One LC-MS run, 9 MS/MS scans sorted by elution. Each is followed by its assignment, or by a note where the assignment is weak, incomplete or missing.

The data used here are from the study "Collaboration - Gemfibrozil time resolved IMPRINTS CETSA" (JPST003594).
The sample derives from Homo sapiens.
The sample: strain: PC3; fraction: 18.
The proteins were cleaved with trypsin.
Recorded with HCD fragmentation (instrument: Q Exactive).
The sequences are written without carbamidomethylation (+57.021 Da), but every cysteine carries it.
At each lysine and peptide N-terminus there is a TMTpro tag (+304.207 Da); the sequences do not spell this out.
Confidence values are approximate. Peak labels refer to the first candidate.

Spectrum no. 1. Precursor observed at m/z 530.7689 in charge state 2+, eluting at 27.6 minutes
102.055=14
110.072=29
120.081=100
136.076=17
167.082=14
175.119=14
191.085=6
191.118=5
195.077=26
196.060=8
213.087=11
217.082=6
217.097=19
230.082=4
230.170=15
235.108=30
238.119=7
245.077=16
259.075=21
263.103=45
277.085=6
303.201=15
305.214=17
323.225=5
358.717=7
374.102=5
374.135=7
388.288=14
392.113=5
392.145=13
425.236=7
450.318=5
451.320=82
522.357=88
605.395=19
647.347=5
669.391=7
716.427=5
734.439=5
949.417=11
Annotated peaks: none made
Sequence: no confident match

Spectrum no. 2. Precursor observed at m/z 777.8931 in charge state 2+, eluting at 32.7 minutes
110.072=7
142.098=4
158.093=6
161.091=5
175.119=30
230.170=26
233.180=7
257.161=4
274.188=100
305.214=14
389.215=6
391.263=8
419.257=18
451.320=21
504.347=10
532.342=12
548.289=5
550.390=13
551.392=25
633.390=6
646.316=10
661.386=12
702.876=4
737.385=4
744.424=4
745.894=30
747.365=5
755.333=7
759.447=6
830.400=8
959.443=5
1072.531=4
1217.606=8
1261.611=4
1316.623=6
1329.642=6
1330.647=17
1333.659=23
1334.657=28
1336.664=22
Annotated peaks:
- 175.119: y1
- 274.188: y2
- 389.215: y3
- 646.316: y5
- 747.365: y6
- 419.257: b1
- 532.342: b2
- 661.386: b3
- 158.093: y1-NH3
- 257.161: y2-NH3
- 830.400: y7-CH4SO
- 959.443: y8-CH4SO
- 1072.531: y9-CH4SO
- 744.424: b4-CH4SO
- 1217.606: b8-CH4SO
- 391.263: a1
- 504.347: a2
- 633.390: a3
- 745.894: precursor-CH4SO^2
- 305.214: tag ion
Sequence: NIEM[+15.9949]TQEDVR - 95%
Monoisotopic mass: 1553.7680 Da
Order taken from the database: Q6-E7

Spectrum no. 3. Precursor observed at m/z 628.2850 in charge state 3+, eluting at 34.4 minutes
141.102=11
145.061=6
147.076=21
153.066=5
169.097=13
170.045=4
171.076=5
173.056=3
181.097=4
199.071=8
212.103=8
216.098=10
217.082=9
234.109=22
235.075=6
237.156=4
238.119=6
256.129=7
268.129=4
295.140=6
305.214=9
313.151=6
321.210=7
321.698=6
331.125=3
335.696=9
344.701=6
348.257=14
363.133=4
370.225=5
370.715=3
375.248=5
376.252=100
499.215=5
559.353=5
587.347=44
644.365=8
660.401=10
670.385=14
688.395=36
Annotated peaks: none made
Sequence: unassigned

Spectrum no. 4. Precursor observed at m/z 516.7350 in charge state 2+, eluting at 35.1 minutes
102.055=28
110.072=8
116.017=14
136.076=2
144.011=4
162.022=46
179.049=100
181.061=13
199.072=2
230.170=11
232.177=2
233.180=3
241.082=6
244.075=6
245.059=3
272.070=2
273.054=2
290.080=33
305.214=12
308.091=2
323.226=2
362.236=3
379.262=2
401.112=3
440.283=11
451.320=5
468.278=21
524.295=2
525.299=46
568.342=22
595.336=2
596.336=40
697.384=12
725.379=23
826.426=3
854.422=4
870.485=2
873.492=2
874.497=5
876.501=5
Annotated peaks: none made
Sequence: unknown

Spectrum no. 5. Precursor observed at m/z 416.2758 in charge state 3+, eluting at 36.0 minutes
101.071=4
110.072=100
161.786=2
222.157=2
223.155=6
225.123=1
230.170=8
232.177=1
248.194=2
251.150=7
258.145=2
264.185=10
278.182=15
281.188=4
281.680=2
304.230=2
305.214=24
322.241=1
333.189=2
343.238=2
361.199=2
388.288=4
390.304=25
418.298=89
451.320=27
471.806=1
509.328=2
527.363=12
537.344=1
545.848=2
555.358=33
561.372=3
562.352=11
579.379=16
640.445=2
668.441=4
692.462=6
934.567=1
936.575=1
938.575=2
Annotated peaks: none made
Sequence: none found

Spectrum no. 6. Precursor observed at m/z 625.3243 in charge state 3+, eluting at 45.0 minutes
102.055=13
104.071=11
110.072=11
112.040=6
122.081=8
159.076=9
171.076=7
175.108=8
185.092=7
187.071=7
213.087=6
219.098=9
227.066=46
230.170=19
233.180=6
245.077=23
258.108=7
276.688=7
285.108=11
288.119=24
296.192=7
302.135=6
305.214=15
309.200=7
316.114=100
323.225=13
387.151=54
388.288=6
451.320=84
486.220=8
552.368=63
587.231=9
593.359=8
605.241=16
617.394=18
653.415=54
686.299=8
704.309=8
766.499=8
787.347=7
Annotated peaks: none made
Sequence: no confident match

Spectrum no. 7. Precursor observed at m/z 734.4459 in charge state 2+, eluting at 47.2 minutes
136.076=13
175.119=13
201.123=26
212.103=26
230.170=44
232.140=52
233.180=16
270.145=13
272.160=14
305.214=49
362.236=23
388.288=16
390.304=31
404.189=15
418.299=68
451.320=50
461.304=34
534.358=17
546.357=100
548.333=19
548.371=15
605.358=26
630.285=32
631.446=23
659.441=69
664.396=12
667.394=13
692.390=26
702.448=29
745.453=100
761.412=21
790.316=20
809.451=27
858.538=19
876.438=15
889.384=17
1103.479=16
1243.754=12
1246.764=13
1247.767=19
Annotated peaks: none made
Sequence: not identified

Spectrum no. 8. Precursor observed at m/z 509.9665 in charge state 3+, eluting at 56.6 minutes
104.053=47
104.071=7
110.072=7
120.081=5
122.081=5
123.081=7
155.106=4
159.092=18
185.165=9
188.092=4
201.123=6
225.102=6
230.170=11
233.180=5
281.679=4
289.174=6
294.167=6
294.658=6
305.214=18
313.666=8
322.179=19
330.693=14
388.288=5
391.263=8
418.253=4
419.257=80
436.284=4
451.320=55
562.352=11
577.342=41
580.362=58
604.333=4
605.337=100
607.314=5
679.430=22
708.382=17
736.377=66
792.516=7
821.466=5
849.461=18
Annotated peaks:
- 451.320: y1
- 580.362: y2
- 679.430: y3
- 792.516: y4
- 419.257: b1
- 605.337: b2
- 736.377: b3
- 849.461: b4
- 562.352: y2-H2O
- 281.679: y2-H2O^2
- 391.263: a1
- 577.342: a2
- 708.382: a3
- 821.466: a4
- 104.053: imm M
- 159.092: imm W
- 305.214: tag ion
Sequence: NWMLVEK - 99%
Monoisotopic mass: 1526.8776 Da
Order taken from the database: none

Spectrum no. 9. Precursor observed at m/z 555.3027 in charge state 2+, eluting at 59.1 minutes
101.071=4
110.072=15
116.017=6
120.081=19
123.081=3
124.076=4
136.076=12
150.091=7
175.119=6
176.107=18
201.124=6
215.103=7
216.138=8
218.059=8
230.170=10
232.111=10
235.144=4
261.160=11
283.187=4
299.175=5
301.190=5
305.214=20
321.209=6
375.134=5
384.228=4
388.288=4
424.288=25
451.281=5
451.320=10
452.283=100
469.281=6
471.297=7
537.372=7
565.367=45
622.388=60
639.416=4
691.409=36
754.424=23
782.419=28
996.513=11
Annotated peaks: none made
Sequence: unidentified